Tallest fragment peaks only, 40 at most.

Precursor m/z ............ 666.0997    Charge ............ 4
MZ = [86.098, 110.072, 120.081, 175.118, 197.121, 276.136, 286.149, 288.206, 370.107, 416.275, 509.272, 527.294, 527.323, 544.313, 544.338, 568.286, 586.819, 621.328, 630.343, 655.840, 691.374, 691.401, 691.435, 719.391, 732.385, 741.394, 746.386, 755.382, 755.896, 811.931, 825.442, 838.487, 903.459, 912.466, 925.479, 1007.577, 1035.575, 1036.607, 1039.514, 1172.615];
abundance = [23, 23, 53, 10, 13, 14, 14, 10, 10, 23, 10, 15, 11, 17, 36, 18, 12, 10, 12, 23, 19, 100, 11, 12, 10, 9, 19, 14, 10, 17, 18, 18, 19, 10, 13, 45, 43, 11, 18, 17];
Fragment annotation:
| m/z | ion |
|---|---|
| 86.098 | imm L/I |
| 110.072 | imm H |
| 120.081 | imm F |
| 175.118 | y1 |
| 276.136 | b5-17(2+) |
| 286.149 | y2-17 |
| 509.272 | b10-18(2+) |
| 527.294 | y4-17 |
| 544.313 | y4 |
| 568.286 | b5 |
| 586.819 | b11(2+) |
| 621.328 | b12-18(2+) |
| 630.343 | b12(2+) |
| 691.401 | y5 |
| 741.394 | y19(3+) |
| 746.386 | b14-18(2+) |
| 755.382 | b14(2+) |
| 811.931 | b15(2+) |
| 825.442 | b8 |
| 903.459 | b17-18(2+) |
| 912.466 | b17(2+) |
| 925.479 | y7 |
| 1007.577 | a10 |
| 1035.575 | b10 |
| 1039.514 | y8 |
| 1172.615 | b11 |
Best hit: GRPEQLGSPLHSSYLNSFFQLQR
Assignment confidence: 0.99
Lower-ranked matches: n/a
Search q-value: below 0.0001; Protein: Zinc finger CCHC domain-containing protein 24 (ZCCHC24, Q8N2G6); Protein positions: 58-80; Protein's organism: Homo sapiens; Neutral mass: 2660.370 Da; Order not fixed by the main ion series: G1-E4, L6-S8, P9-L10, S13-Y14, Q20-Q22

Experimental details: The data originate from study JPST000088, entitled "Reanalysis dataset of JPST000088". Organism of origin: Homo sapiens. Raw data were re-searched with three search engines and a combined score under target-decoy FDR control. Runs are repeated analyses of the same fibroblast line, with no experimental groups. Protease used: trypsin. MS instrument: TripleTOF 5600.